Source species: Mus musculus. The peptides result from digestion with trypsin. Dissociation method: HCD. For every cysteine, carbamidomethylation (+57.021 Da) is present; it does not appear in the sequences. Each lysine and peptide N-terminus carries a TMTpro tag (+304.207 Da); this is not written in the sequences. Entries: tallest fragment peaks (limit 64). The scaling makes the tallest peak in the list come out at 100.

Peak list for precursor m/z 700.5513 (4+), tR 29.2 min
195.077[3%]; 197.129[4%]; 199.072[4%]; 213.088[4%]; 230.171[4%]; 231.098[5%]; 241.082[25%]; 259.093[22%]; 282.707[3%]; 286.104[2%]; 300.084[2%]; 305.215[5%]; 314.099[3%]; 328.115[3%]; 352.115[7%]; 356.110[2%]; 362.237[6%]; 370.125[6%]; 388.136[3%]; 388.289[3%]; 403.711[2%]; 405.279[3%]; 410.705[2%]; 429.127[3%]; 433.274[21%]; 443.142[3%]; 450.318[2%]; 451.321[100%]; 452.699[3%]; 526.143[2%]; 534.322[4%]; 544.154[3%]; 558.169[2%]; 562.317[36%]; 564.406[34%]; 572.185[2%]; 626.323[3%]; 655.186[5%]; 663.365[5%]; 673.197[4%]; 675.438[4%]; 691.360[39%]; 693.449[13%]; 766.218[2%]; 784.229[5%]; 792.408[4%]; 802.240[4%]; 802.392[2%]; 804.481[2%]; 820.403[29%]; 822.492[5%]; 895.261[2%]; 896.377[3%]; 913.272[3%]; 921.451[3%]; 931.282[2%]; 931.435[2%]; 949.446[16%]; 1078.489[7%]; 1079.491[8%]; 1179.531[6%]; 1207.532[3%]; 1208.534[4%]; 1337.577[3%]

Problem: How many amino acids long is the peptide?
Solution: A total of 18 residues.

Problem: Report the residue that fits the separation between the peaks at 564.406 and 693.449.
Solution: Gap of 129.043 observed, consistent with residue mass 129.043 for glutamate (E).

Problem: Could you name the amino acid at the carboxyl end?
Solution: It is lysine (K).

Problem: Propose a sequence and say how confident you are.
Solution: GAEEEEEEEDDDS[Phospho]EEEIK
Confidence: 99%
Alternative assignments: -

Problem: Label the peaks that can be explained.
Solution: y1 (451.32), y2 (564.41), y2^2+ (282.71), y3 (693.45), y4 (822.49), b1 (362.24), b2 (433.27), b3 (562.32), b4 (691.36), b5 (820.40), b6 (949.45), b7 (1078.49), b8 (1207.53), y3-18 (675.44), y4-18 (804.48), b5-18 (802.39), b6-18 (931.44), a2 (405.28), a3 (534.32), a4 (663.37), a5 (792.41), a6 (921.45), a8 (1179.53), internal EE-28 (231.10), internal EE-18 (241.08), internal EE (259.09), internal EEE-18 (370.13), internal EEE (388.14), intact tag (305.22), b7 isotope (1079.49), b8 isotope (1208.53)

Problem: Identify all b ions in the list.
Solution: b1, b2, b3, b4, b5, b6, b7 and b8.

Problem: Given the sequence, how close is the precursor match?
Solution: The mass error is +3.0 ppm, as the calculated m/z is 700.5492.

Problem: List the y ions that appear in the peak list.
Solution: y1, y2, y3 and y4.

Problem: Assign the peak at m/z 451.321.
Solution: Identity of m/z 451.321: y1 - the last residue (K), charge 1+.